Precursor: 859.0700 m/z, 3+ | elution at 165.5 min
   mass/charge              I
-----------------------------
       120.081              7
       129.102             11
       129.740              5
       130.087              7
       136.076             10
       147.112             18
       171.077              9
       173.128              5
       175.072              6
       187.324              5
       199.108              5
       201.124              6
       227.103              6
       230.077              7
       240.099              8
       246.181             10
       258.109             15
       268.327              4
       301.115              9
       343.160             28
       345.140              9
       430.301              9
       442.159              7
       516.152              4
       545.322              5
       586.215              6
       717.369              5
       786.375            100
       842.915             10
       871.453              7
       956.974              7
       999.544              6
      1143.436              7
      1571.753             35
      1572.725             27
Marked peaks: 147.11 y1, 246.18 y2, 430.30 y4, 545.32 y5, 871.45 y7, 999.54 y8, 1571.75 y13, 786.38 y13 2+, 842.92 y14 2+, 956.97 y16 2+, 175.07 b2, 129.10 y1-H2O, 130.09 y1-NH3, 258.11 b3-H2O, 345.14 b4-H2O, 199.11 int(PE-CO), 227.10 int(PE), 301.12 int(NAN[Deamidated]), 442.16 int(YYD), 136.08 Y immonium
Proposed peptides:
#1 SSTSNAN[Deamidated]DIIPEC[Carbamidomethyl]ADKYYDALVK, 35%
#2 SSTSNANDIIPEC[Carbamidomethyl]ADKYYDALVK as its M+1 isotope, 30%
#3 SSTSN[Deamidated]ANDIIPEC[Carbamidomethyl]ADKYYDALVK, 25%
Protein match: Ras GTPase-activating-like protein IQGAP2 (IQGAP2, Q13576)
Species: Homo sapiens
Observed mass: 2574.188 Da

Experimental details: Organism of origin: Homo sapiens. Recorded for this sample: material: peripheral blood mononuclear cells; treatment: inflammatory stimulation plus dexamethasone; extract: cytoplasmic proteins. Proteins were digested with trypsin. The spectra were recorded with HCD fragmentation.